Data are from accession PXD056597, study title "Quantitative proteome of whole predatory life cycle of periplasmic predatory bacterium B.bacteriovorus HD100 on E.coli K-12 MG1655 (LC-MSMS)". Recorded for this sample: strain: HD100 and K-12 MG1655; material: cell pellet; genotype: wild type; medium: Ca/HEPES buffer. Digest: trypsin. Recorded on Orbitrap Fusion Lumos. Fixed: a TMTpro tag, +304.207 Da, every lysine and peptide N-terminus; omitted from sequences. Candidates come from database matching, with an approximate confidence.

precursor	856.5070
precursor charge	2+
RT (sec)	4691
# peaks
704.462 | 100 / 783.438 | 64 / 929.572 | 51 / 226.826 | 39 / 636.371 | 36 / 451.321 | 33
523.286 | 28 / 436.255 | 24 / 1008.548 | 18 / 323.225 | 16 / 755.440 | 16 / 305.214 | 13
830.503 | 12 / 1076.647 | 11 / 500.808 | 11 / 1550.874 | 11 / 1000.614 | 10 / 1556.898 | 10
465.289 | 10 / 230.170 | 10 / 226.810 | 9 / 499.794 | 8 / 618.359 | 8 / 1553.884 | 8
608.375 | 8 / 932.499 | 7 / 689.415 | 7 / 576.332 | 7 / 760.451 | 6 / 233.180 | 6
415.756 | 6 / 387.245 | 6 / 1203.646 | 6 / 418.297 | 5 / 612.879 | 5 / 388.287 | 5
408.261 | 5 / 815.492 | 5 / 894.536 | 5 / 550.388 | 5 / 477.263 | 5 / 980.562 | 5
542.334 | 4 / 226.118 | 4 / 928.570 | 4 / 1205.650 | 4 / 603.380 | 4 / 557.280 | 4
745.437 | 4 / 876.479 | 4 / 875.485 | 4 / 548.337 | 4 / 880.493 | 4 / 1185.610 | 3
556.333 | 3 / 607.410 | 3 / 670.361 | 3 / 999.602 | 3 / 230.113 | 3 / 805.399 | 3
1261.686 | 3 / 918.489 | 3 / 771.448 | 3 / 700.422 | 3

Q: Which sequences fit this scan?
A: MSLFPQPGVK
Match confidence: confident
Alternative assignments: none found

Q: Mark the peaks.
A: int PQ at 226.118, tag ion at 305.214, a1 at 408.261, b1 at 436.255, y1 at 451.321, y6++ at 465.289, b2 at 523.286, y2 at 550.388, y3 at 607.410, a3 at 608.375, b3-H2O at 618.359, b3 at 636.371, y4 at 704.462, a4 at 755.440, b4 at 783.438, y5-NH3 at 815.492, b5 at 880.493, y6 at 929.572, a6 at 980.562, b6 at 1008.548, y7 at 1076.647, b9 at 1261.686

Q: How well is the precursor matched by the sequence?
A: +0.4 ppm, based on a calculated m/z of 856.5067.